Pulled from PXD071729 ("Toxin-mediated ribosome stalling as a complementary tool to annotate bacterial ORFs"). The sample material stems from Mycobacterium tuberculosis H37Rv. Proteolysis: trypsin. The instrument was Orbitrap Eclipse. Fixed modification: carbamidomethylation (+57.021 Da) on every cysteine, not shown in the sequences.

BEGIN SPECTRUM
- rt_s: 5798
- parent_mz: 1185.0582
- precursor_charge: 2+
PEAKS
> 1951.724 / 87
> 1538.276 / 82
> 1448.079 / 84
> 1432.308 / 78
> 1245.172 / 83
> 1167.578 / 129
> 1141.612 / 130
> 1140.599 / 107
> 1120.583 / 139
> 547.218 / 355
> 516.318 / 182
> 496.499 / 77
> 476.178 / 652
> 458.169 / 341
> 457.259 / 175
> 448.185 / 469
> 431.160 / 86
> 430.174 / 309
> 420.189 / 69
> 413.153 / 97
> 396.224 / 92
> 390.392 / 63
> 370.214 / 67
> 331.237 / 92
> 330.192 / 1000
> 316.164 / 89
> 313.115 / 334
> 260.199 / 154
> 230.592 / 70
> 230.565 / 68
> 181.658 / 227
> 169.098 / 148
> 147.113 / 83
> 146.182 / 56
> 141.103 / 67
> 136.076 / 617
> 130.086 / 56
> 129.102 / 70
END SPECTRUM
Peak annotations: 147.113: y1, 260.199: y2, 331.237: y3, 516.318: y5, 1120.583: y11, 313.115: b3, 476.178: b4, 547.218: b5, 129.102: y1-H2O, 130.086: y1-NH3, 458.169: b4-H2O, 448.185: a4, 141.103: internal-PA-CO, 169.098: internal-PA, 396.224: internal-PAIN, 136.076: immonium Y
Peptide candidates:
1. [Gln->pyro-Glu]-QNSYAFPAINCTSSETVNAAIK, probability 0.90
PTMs: cyclisation to pyroglutamate on the N-terminus; Molecular formula: C102H157N27O36S; Monoisotopic mass: 2368.1005 Da; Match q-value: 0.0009; Protein's organism: Mycobacterium tuberculosis